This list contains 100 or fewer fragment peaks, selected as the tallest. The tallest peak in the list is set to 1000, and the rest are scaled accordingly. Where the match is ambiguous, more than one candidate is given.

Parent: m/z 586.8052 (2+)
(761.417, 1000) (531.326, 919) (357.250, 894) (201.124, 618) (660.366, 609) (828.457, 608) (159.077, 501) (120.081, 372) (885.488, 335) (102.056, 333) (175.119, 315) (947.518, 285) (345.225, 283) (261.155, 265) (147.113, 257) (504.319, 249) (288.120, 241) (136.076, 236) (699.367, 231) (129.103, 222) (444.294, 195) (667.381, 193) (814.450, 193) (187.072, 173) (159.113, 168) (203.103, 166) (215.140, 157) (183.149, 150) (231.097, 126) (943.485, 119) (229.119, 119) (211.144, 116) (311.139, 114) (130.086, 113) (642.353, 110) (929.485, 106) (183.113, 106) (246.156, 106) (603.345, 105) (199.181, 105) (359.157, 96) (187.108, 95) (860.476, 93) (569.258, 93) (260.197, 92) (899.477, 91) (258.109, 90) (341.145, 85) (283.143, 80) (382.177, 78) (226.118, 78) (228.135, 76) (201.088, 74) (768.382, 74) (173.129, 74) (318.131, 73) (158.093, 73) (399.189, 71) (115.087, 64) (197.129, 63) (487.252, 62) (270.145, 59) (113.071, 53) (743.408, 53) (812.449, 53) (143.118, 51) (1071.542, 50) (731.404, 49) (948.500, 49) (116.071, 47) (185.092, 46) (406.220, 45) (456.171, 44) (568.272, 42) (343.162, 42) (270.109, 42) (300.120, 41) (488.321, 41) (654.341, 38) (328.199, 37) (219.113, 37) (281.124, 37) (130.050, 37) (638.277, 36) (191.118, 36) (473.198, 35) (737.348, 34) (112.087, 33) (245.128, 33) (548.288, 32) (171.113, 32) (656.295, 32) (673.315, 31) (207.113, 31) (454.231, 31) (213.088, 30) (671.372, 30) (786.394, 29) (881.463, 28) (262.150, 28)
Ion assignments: 147.113 = y1+, 260.197 = y2+, 357.250 = y3+, 504.319 = y4+, 667.381 = y5+, 814.450 = y6+, 885.488 = y7+, 159.077 = b2+, 288.120 = b3+, 359.157 = b4+, 129.103 = y1-H2O+, 130.086 = y1-NH3+, 270.109 = b3-H2O+, 341.145 = b4-H2O+, 258.109 = int. GEA, 382.177 = int. AFY, 102.056 = immonium E, 120.081 = immonium F, 136.076 = immonium Y
Best hit: TGEAFYFPLK (confidence 99%)
Mods: none | Calculated monoisotopic mass: 1171.5914 Da | Precursor mass error: +3.8 ppm | Bonds covered: 8 of 9 | Measured neutral mass: 1171.596 Da
Apparently also in the isolation window: INDKDILSVTESVVAR [z=3] - 175.119 = y1+, 228.135 = b2+, 246.156 = y2+, 343.162 = b3+, 345.225 = y3+, 444.294 = y4+, 531.326 = y5+, 660.366 = y6+, 699.367 = b6+, 761.417 = y7+, 812.449 = b7+, 947.518 = y9+

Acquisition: Sample conditions: organism: Treponema pedis; material: cell pellet. Digest: trypsin. Measured on Q Exactive.